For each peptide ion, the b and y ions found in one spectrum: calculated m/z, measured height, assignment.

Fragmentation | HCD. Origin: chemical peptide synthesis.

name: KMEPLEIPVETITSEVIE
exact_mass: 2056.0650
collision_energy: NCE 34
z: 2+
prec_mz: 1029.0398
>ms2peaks
148.060   9 y1; 260.143   3 b2; 261.145   27 y2; 360.213   3 y3; 389.185   22 b3; 486.238   3 b4; 489.255   2 y4; 519.289   3 b9^2; 583.810   7 b10^2; 599.322   7 b5;
634.334   35 b11^2; 690.876   7 b12^2; 728.365   30 b6; 741.400   21 b13^2; 784.916   5 b14^2; 841.449   100 b7; 849.437   3 b15^2; 898.971   2 b16^2; 938.502   6 b8; 1037.570   11 b9;
1166.613   12 b10; 1216.631   2 y11; 1267.660   15 b11; 1380.744   5 b12

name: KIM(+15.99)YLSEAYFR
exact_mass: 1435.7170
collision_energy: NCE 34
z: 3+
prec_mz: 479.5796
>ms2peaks
175.119   54 y1; 195.114   3 b3^2; 242.186   3 b2; 243.129   11 y3^2; 278.648   3 y4^2; 322.187   63 y2; 333.188   1 b5^2; 376.704   7 b6^2; 389.222   21 b3; 485.251   84 y3;
552.285   54 b4; 556.288   100 y4; 665.369   15 b5; 685.330   31 y5; 752.401   6 b6; 772.362   37 y6; 881.444   6 b7; 885.446   1 y7; 952.481   1 b8

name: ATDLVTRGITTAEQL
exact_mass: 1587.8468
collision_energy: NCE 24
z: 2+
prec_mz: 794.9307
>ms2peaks
132.102   4 y1; 173.092   9 b2; 260.160   71 y2; 288.119   15 b3; 389.203   23 y3; 401.203   19 b4; 407.725   1 b8^2; 460.240   14 y4; 464.267   3 b9^2; 500.271   14 b5;
514.790   4 b10^2; 545.299   1 y10^2; 561.288   17 y5; 565.314   5 b11^2; 600.833   14 b12^2; 601.319   7 b6; 662.336   33 y6; 665.354   31 b13^2; 708.888   1 y13^2; 729.383   29 b14^2;
757.420   22 b7; 759.412   1 y14^2; 775.420   1 y7; 814.442   6 b8; 832.441   4 y8; 927.526   100 b9; 988.542   5 y9; 1028.573   49 b10; 1089.590   24 y10; 1129.621   44 b11;
1188.658   11 y11; 1200.658   60 b12; 1301.742   5 y12; 1329.701   90 b13; 1416.769   2 y13; 1457.759   3 b14

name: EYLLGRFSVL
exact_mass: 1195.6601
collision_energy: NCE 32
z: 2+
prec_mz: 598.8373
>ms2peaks
132.102   16 y1; 231.170   7 y2; 293.113   45 b2; 406.197   9 b3; 621.372   5 y5; 678.393   100 y6; 732.404   3 b6; 791.477   96 y7; 879.472   2 b7; 904.561   69 y8;
966.504   13 b8; 1065.573   7 b9; 1067.625   3 y9

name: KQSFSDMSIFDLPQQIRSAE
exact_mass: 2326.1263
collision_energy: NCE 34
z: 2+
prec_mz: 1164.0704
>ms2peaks
148.060   8 y1; 257.161   38 b2; 344.193   24 b3; 462.231   35 y4; 491.261   10 b4; 575.315   18 y5; 578.293   7 b5; 693.320   18 b6; 703.373   16 y6; 824.361   8 b7;
831.432   8 y7; 928.485   97 y8; 1041.569   100 y9; 1156.596   19 y10

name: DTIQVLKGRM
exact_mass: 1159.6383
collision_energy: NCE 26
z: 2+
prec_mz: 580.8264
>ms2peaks
150.058   4 y1; 217.082   28 b2; 306.159   3 y2; 330.166   20 b3; 363.181   60 y3; 416.247   53 y7^2; 458.225   48 b4; 472.789   89 y8^2; 491.276   59 y4; 506.301   50 b9^2;
523.313   75 y9^2; 557.293   43 b5; 604.360   100 y5; 670.377   13 b6; 703.428   84 y6; 831.487   81 y7; 944.571   13 y8

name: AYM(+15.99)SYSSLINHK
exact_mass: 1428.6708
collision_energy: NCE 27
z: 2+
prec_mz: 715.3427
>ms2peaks
147.113   10 y1; 235.108   31 b2; 284.172   17 y2; 382.143   35 b3; 398.215   42 y3; 469.175   16 b4; 481.259   3 y8^2; 511.299   22 y4; 598.292   87 y10^2; 624.383   12 y5;
632.238   8 b5; 679.824   23 y11^2; 711.415   28 y6; 719.271   8 b6; 798.447   89 y7; 806.303   3 b7; 919.387   4 b8; 961.510   42 y8; 1048.542   100 y9; 1195.578   23 y10;
1283.573   4 b11

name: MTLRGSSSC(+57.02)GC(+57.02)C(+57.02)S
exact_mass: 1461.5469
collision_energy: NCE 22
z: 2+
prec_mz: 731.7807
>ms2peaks
233.095   9 b2; 266.081   100 y2; 426.111   23 y3; 483.133   29 y4; 502.281   21 b4; 599.244   21 b11^2; 615.737   21 y11^2; 643.163   36 y5; 646.334   24 b6; 666.260   9 y12^2;
679.259   86 b12^2; 730.195   28 y6; 733.366   32 b7; 817.227   21 y7; 820.398   38 b8; 904.259   3 y8; 961.281   17 y9; 980.429   52 b9; 1037.450   26 b10; 1117.382   11 y10;
1197.481   81 b11; 1230.466   8 y11

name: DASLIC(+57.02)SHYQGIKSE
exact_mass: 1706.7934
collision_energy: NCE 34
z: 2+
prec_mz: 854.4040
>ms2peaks
148.060   8 y1; 187.071   42 b2; 235.092   17 y2; 274.103   100 b3; 363.187   76 y3; 387.187   42 b4; 476.271   4 y4; 481.241   2 y8^2; 500.271   12 b5; 524.757   1 y9^2;
533.293   15 y5; 604.772   6 y10^2; 616.772   1 b11^2; 660.302   3 b6; 717.856   3 y12^2; 737.361   1 b13^2; 747.334   2 b7; 761.372   6 y13^2; 780.877   5 b14^2; 796.891   1 y14^2;
824.415   16 y7; 884.393   11 b8; 961.474   11 y8; 1047.456   9 b9; 1048.506   17 y9; 1175.515   7 b10; 1208.536   24 y10; 1232.536   14 b11; 1321.620   11 y11; 1345.620   8 b12

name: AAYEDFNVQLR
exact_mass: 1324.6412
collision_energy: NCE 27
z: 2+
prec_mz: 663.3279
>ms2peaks
143.081   12 b2; 175.119   12 y1; 288.203   16 y2; 306.145   22 b3; 416.262   36 y3; 435.187   7 b4; 510.759   2 y8^2; 515.330   19 y4; 550.214   5 b5; 592.291   25 y9^2;
627.809   1 y10^2; 629.373   37 y5; 697.283   2 b6; 776.441   45 y6; 811.326   2 b7; 891.468   100 y7; 910.394   3 b8; 1020.511   70 y8; 1038.453   1 b9; 1151.537   1 b10;
1183.574   22 y9; 1254.611   1 y10